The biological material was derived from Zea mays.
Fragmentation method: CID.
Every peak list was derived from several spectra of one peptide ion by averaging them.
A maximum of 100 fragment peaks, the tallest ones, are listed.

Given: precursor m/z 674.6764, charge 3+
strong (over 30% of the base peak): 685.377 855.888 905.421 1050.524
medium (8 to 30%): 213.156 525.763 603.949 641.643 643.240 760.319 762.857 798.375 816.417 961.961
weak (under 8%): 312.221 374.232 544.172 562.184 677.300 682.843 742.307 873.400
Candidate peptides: {"VLVDAC(+57.02)QSVPHMPVDVQK": "99%"}
Modified residues: carbamidomethylation on C6; Molecular formula: C87H144N24O27S2; Matched intensity: 91%; Bonds covered: 11 of 17
Ions assigned:
374.232 y(3)
685.377 y(6)
816.417 y(7)
1050.524 y(9)
525.763 y(9)++
682.843 y(12)++
762.857 y(13)++
798.375 y(14)++
855.888 y(15)++
905.421 y(16)++
603.949 y(16)+++
961.961 y(17)++
641.643 y(17)+++
213.156 b(2)
312.221 b(3)
873.400 b(8)
677.300 internal PHMPVD